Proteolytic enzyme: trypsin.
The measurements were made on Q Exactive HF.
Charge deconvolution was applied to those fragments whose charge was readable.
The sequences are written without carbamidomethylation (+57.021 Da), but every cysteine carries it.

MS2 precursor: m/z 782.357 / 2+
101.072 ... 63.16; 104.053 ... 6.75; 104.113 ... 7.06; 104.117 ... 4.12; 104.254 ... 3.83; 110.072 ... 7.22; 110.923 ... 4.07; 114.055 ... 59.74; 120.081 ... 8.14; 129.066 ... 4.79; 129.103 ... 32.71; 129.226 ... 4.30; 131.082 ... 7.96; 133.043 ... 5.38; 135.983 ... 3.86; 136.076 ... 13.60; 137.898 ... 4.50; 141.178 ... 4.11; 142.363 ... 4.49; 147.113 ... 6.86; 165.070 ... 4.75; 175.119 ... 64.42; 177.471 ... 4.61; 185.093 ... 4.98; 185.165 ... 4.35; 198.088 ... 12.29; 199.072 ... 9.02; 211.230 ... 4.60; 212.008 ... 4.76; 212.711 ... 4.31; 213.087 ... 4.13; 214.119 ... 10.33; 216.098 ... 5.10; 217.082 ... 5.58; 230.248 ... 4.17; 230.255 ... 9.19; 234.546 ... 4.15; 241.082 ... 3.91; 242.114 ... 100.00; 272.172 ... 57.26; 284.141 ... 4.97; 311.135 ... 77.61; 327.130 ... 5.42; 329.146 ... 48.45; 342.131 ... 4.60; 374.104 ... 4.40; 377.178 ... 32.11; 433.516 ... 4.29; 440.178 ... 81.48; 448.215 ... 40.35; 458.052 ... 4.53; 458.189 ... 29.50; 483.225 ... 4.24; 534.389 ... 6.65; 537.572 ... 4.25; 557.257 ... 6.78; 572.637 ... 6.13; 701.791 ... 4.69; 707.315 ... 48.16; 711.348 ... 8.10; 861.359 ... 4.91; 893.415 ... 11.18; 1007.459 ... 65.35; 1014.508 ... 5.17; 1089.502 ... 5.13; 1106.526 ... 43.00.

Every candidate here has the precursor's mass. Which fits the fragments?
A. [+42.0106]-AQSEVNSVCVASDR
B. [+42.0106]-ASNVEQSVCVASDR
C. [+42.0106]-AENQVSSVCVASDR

(A)
b and y ions matched: 12 for A, 6 for B and 6 for C.

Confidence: 99%
What each peak is: 242.11 b_2, 440.18 b_4-H2O, 311.14 b_3-H2O, 1007.46 y_9, 175.12 y_1, 101.07 imm(Q), 114.06 b_1, 329.15 b_3, 707.32 y_6, 1106.53 y_10, 448.22 y_4, 377.18 y_3, 458.19 b_4, 198.09 int(QS-H2O), 893.42 y_8, 214.12 a_2, 199.07 int(SE-H2O), 557.26 b_5, 217.08 int(SE), 133.04 imm(C(cam)), 1089.50 y_10-NH3, 216.10 int(QS)